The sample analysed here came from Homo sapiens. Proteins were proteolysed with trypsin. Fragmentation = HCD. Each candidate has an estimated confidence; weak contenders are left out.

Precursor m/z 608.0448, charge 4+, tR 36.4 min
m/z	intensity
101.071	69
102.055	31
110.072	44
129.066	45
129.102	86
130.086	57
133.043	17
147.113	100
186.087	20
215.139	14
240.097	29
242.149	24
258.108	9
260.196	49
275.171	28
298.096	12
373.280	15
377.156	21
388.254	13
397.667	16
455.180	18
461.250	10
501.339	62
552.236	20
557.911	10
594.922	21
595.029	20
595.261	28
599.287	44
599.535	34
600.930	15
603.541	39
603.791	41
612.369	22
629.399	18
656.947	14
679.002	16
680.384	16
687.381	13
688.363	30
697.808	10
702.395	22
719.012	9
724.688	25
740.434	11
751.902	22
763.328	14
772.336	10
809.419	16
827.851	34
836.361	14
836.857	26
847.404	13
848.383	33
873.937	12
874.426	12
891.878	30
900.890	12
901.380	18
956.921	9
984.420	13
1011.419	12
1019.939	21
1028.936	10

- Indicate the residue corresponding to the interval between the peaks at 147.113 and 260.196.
  For a gap of 113.083, the match is leucine or isoleucine (L/I), with residue mass 113.084.

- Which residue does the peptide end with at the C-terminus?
  Lysine, written K.

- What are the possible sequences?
  #1 EQHC[+57.0215]KEDSERLMEQQGALLK: 0.99

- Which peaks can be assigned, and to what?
  147.113 = y1, 129.102 = y1-18, 101.071 = imm(Q), 501.339 = y5, 130.086 = y1-17, 260.196 = y2, 129.066 = internal-GA, 110.072 = imm(H), 603.791 = precursor-17^4, 603.541 = precursor-18^4, 827.851 = b13-18^2, 102.055 = a1, 891.878 = b14-18^2, 240.097 = b2-18, 836.857 = b13^2, 724.688 = y18^3, 242.149 = internal-GAL, 612.369 = y6-17, 751.902 = y13^2, 1019.939 = b17-18^2, 377.156 = b3-18, 186.087 = internal-QG, 455.180 = b7-18^2, 629.399 = y6, 133.043 = imm(C(cam)), 809.419 = y14^2, 397.667 = b6-18^2, 679.002 = y17^3, 373.280 = y3, 600.930 = b14^3, 763.328 = b12-18^2, 984.420 = b16-18^2, 900.890 = b14^2, 873.937 = y15^2, 298.096 = internal-HC[+57.0215], 740.434 = y7-17, 772.336 = b12^2, 697.808 = b11-18^2, 1028.936 = b17^2, 258.108 = b2